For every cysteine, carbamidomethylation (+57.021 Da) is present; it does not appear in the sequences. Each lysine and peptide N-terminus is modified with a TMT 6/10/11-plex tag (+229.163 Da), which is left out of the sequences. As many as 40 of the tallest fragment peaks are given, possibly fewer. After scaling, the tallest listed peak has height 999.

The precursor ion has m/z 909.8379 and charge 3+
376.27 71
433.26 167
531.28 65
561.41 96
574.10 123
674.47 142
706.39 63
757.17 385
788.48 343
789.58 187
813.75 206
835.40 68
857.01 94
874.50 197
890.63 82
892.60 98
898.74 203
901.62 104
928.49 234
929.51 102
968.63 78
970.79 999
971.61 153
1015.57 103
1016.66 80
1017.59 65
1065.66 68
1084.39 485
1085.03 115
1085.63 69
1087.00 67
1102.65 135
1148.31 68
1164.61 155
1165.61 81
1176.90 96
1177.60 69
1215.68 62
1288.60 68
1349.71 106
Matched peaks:
376.27,y1
433.26,y2
561.41,y3
674.47,y4
788.48,y5
901.62,y6
1015.57,y7
1102.65,y8
1215.68,y9
706.39,b4
835.40,b5
1065.66,b7
1164.61,b8
1349.71,b10
757.17,b11^2
813.75,b12^2
857.01,b13^2
970.79,b15^2
1084.39,b17^2
1148.31,b18^2
1176.90,b19^2
789.58,y5 iso1
1016.66,y7 iso1
1165.61,b8 iso1
Proposed peptide: TYIVEETVGQYLSNINLQGK (0.99)
PTMs: only the fixed ones | Theoretical neutral mass: 2726.4896 Da | Precursor mass error: +0.8 ppm | Share of listed intensity explained: 71% | Bonds covered: 14 of 19 | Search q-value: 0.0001 | Source protein: Protein odr-4 homolog (ODR4, Q5SWX8) | Position in protein: 4-23 | Protein's organism: Homo sapiens | Observed mass: 2726.492 Da

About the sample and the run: This one is from Homo sapiens. Recorded for this sample: fraction: 5. Digestion of the proteins employed trypsin. How were the spectra acquired? On Orbitrap Fusion Lumos, using CID. Fragments were measured at unit resolution, so match them within 0.5 m/z.